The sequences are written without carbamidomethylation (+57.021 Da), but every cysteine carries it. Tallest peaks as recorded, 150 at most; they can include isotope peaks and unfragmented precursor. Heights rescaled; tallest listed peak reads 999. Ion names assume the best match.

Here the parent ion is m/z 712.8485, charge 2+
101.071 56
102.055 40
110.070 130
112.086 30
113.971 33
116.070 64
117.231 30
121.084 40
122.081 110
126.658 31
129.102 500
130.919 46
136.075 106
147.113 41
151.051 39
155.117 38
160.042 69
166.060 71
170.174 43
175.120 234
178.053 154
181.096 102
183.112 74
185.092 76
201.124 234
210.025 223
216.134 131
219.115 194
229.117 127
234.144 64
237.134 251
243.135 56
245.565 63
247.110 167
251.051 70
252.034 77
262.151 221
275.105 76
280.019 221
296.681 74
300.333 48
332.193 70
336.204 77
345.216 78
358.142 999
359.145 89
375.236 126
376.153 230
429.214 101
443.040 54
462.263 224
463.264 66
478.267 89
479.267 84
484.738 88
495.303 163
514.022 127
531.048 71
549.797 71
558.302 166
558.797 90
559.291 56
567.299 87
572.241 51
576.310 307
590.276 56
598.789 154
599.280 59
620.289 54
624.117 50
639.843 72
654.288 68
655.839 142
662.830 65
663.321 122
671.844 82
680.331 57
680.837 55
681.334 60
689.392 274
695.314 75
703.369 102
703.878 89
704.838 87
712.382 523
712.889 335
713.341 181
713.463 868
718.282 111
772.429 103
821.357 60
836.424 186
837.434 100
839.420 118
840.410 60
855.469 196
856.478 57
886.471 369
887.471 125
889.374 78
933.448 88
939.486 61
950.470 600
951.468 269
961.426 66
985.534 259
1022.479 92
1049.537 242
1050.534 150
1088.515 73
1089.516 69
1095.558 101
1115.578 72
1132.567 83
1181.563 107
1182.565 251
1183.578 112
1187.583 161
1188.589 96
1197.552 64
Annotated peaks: 175.12 = y1; 262.15 = y2; 375.24 = y3; 462.26 = y4; 576.31 = y5; 689.39 = y6; 836.42 = y7; 950.47 = y8; 1049.54 = y9; 598.79 = y10^2; 229.12 = b2; 376.15 = b3; 558.30 = y5-H2O; 559.29 = y5-NH3; 772.43 = y7-CH4SO; 886.47 = y8-CH4SO; 933.45 = y8-NH3; 985.53 = y9-CH4SO; 590.28 = y10-NH3^2; 358.14 = b3-H2O; 572.24 = b5-NH3; 718.28 = b6-H2O; 102.06 = a1; 201.12 = a2; 112.09 = immonium R-NH3; 359.15 = b3-H2O 13C; 463.26 = y4 13C; 837.43 = y7 13C; 887.47 = y8-CH4SO 13C; 951.47 = y8 13C; 1050.53 = y9 13C
Proposed sequence: EVM[Oxidation]VNM[Oxidation]LNSLSR (prob. 99%)
Modifications: oxidation on M3 and oxidation on M6; Calculated monoisotopic mass: 1423.6799 Da; Intensity explained: 39%; Cleavages seen: 10 of 11; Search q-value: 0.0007; Protein match: Sperm microtubule inner protein 6 (SPMIP6, Q8NCR6); Position in protein: 160-171; Precursor neutral mass: 1423.682 Da; Order not fixed by the main ion series: E1-V2

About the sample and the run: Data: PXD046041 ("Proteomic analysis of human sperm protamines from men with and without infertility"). Taxonomy: Homo sapiens. The sample: material: sperm; extract: acid-extracted protamines, gel bands of protamine 1 and 2. Protease used: trypsin. The instrument in this experiment was Orbitrap Fusion Lumos.